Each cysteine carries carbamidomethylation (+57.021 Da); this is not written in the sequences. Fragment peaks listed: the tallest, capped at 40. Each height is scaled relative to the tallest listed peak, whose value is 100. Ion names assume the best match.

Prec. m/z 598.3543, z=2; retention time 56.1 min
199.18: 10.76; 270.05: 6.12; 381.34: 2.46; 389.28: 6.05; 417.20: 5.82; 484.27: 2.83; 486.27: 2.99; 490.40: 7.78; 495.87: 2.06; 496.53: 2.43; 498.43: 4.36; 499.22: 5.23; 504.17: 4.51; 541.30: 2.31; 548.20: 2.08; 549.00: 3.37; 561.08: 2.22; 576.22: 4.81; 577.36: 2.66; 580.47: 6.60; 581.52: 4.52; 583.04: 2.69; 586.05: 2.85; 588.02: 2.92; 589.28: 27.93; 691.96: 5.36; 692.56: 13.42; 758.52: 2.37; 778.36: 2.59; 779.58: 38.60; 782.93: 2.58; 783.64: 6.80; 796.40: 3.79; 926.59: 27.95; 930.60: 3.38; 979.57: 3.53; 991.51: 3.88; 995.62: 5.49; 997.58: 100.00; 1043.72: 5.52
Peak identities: 496.53 = y4, 692.56 = y6 +PV, 779.58 = y7 +S, 926.59 = y8 +F, 997.58 = y9 +A, 549.00 = y10(2+) +V, 199.18 = b2 +VV, 270.05 = b3 +A, 417.20 = b4 +F, 504.17 = b5 +S, 930.60 = b9, 1043.72 = b10 +L, 979.57 = y9-H2O, 486.27 = b5-H2O, 389.28 = a4, 589.28 = p-H2O(2+)
Interpretation: VVAFSPVTELK[+6.0201] [0.99]
Mods: a heavy SILAC label on K11; Elemental formula: C50[13C]6H92N12O16; Matched intensity: 74%; Bonds covered: 8 of 10; Protein: ATP-dependent 6-phosphofructokinase, liver type (Pfkl, P12382); Protein positions: 716-726; Order taken from the database: P6-V7, T8-E9

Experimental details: This sample is of Mus musculus origin. The sample: strain: TtT/GF; material: cultured cells; silac mix: vehicle (light) and SB431542 TGFβ receptor I inhibitor (heavy); fraction: fraction 21. Digestion protease: trypsin. Source instrument: LTQ Orbitrap. The fragment scans are low resolution (about ±0.5 m/z).